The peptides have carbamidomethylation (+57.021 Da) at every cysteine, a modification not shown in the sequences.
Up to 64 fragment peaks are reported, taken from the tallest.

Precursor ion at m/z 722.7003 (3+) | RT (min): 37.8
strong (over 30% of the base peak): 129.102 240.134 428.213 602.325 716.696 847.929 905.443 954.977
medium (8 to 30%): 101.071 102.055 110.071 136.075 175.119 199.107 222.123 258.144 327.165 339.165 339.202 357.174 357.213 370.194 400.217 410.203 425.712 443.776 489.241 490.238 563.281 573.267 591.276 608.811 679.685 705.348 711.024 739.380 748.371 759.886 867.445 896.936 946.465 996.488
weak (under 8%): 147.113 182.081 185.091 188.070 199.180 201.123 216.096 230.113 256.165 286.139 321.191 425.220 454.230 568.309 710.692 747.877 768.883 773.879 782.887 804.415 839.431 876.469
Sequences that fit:
1. EKVDSLNREVEQHLNAER: near certain, 99%
PTMs: none; Molecular formula: C89H148N30O33; Error: -1.6 ppm; Share of listed intensity explained: 68%; Cleavages seen: 12 of 17; Organism: Homo sapiens; Measured neutral mass: 2165.079 Da; Order not shown by the fragments: N7-V10, N15-E17
Marked peaks: y16++ (954.977) | parent-H2O+++ (716.696) | y15++ (905.443) | b2-H2O+ (240.134) | y14++ (847.929) | int(LNAE) (428.213) | y5+ (602.325) | Imm-H (110.071) | y1+ (175.119) | y4+ (489.241) | b3+ (357.213) | y17+++ (679.685) | y6+ (739.380) | int(VEQ) (357.174) | y15-NH3++ (896.936) | y6++ (370.194) | y8+ (996.488) | b2+ (258.144) | int(VEQ-H2O) (339.165) | y7+ (867.445) | a1+ (102.055) | y7-NH3++ (425.712) | b3-H2O+ (339.202) | y16-NH3++ (946.465) | Imm-Q (101.071) | b12-H2O++ (705.348) | y7-H2O++ (425.220) | y13++ (804.415) | b14++ (839.431) | b13++ (782.887) | b4-H2O+ (454.230) | y12++ (747.877) | int(SL) (201.123) | b13-H2O++ (773.879)

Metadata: Sample organism: Homo sapiens. The sample: material: ejaculated spermatozoa. Protease used: trypsin. Fragmentation method: HCD.